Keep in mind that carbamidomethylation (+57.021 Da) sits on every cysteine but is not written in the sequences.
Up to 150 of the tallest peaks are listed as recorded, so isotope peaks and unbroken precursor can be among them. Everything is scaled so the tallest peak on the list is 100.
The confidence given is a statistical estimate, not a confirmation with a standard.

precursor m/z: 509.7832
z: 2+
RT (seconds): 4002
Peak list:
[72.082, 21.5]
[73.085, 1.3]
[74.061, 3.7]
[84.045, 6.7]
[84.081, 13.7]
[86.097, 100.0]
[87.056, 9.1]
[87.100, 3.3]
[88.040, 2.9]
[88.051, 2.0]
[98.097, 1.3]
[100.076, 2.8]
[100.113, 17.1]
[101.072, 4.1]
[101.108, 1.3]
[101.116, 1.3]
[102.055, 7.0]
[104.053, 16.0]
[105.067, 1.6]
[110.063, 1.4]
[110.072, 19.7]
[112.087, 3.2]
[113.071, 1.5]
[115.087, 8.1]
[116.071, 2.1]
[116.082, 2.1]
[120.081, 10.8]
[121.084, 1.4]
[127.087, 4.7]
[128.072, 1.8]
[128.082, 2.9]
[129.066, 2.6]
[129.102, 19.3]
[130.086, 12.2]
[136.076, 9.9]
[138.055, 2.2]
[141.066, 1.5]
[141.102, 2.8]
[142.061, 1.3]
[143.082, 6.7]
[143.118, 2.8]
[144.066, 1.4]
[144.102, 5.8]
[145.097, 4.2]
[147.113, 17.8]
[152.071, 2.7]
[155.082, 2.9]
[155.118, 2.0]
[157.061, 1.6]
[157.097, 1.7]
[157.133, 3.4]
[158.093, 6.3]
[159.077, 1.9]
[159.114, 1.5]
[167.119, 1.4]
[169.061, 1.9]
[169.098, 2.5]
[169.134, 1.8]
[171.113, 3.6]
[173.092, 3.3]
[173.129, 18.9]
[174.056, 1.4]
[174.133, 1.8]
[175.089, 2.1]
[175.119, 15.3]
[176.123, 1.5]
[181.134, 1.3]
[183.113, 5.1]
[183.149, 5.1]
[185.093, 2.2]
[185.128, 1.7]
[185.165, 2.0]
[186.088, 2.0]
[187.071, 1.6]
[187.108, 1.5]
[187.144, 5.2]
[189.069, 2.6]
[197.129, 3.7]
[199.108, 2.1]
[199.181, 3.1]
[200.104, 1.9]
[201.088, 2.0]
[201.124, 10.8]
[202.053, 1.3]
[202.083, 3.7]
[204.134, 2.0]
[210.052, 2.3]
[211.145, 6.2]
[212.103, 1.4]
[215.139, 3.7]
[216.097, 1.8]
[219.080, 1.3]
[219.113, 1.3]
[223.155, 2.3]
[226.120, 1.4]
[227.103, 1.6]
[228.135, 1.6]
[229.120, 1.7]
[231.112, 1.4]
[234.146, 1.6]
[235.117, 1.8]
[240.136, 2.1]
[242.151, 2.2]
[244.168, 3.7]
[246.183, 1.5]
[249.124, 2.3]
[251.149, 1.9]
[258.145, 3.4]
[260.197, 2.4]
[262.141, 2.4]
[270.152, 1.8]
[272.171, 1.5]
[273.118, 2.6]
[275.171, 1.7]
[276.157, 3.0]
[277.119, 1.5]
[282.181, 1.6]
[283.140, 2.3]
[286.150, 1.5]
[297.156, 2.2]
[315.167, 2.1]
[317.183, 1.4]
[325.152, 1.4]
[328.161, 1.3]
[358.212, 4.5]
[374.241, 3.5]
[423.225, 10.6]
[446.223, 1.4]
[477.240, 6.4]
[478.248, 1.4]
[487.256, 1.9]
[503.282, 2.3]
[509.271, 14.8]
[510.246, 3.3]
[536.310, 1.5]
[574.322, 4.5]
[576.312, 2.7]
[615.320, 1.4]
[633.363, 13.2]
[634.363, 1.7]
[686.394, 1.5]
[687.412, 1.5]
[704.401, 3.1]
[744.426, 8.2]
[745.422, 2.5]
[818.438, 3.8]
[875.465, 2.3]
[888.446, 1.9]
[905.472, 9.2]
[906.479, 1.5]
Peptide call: ISNAPIFEK (almost certain, 99%)
Formula: C47H75N11O14; Theoretical neutral mass: 1017.5495 Da; Precursor mass error: +2.3 ppm; Matched intensity: 45%; Backbone bonds with an ion: 8 of 8; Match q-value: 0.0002; Observed mass: 1017.552 Da; Residues the ladder does not order: none
Peak assignments: 84.045 = imm(E-18), 84.081 = imm(K-17), 86.097 = imm(L/I), 87.056 = imm(N), 87.100 = imm(L/I) isotope, 101.108 = imm(K), 102.055 = imm(E), 120.081 = imm(F), 121.084 = imm(F) isotope, 129.102 = y1-18, 130.086 = y1-17, 147.113 = y1, 173.129 = a2, 174.133 = a2 isotope, 183.113 = b2-18, 201.124 = b2, 258.145 = y2-18, 273.118 = int SNA, 276.157 = y2, 282.181 = int API, 283.140 = int NAP, 297.156 = b3-18, 315.167 = b3, 317.183 = y5(2+), 358.212 = int PIF, 423.225 = y3, 487.256 = int PIFE, 536.310 = y4, 633.363 = y5, 634.363 = y5 isotope, 686.394 = y6-18, 704.401 = y6, 818.438 = y7, 888.446 = y8-17, 905.472 = y8, 906.479 = y8 isotope

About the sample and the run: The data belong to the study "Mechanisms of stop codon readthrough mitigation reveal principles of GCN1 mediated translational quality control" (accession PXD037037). Species in the dataset: Caenorhabditis elegans and Homo sapiens. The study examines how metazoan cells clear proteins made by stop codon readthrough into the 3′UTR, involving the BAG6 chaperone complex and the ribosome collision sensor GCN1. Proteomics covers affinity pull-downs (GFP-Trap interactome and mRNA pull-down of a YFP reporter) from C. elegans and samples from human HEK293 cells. Protease used: trypsin. Spectra were acquired by HCD fragmentation; the instrument was Q Exactive HF.